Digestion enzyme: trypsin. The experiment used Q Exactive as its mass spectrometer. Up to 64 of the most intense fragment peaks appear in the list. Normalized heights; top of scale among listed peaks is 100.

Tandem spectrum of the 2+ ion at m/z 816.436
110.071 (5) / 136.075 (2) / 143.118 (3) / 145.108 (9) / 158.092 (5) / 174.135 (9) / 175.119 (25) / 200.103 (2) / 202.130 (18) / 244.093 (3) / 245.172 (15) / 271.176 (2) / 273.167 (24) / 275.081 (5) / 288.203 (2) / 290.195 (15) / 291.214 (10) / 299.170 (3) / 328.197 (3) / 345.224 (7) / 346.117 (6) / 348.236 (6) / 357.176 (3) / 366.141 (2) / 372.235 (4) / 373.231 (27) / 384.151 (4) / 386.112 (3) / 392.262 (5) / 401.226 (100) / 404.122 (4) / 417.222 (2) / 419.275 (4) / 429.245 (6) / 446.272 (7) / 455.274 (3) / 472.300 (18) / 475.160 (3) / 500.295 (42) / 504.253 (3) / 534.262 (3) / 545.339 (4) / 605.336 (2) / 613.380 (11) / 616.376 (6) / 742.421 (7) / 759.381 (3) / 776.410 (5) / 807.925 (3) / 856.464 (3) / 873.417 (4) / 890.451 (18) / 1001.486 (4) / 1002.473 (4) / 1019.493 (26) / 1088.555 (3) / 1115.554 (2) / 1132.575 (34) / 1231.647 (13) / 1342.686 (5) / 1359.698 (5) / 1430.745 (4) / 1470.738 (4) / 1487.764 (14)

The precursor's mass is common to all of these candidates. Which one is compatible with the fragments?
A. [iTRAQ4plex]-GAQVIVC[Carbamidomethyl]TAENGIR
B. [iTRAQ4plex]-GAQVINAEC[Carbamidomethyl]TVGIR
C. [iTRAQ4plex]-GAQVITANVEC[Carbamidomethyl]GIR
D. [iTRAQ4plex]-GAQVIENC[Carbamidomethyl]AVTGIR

D
In terms of matched b and y ions, the counts are 13 for A, 14 for B, 13 for C and 20 for D.

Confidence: 99%
Peaks accounted for: 145.108 (whole tag), 158.092 (y1-NH3), 174.135 (a1), 175.119 (y1), 200.103 (internal AQ), 202.130 (b1), 244.093 (internal EN), 245.172 (a2), 271.176 (y2-NH3), 273.167 (b2), 275.081 (internal NC[Carbamidomethyl]), 288.203 (y2), 299.170 (internal AQV), 328.197 (y3-NH3), 345.224 (y3), 346.117 (internal NC[Carbamidomethyl]A), 357.176 (internal IEN), 373.231 (a3), 386.112 (internal ENC[Carbamidomethyl]-H2O), 401.226 (b3), 404.122 (internal ENC[Carbamidomethyl]), 429.245 (y4-NH3), 446.272 (y4), 472.300 (a4), 475.160 (internal ENC[Carbamidomethyl]A), 500.295 (b4), 545.339 (y5), 613.380 (b5), 616.376 (y6), 742.421 (b6), 759.381 (y7-NH3), 776.410 (y7), 807.925 (precursor-NH3++), 856.464 (b7), 873.417 (y8-NH3), 890.451 (y8), 1001.486 (y9-H2O), 1002.473 (y9-NH3), 1019.493 (y9), 1115.554 (y10-NH3), 1132.575 (y10), 1231.647 (y11), 1342.686 (y12-NH3), 1359.698 (y12), 1430.745 (y13)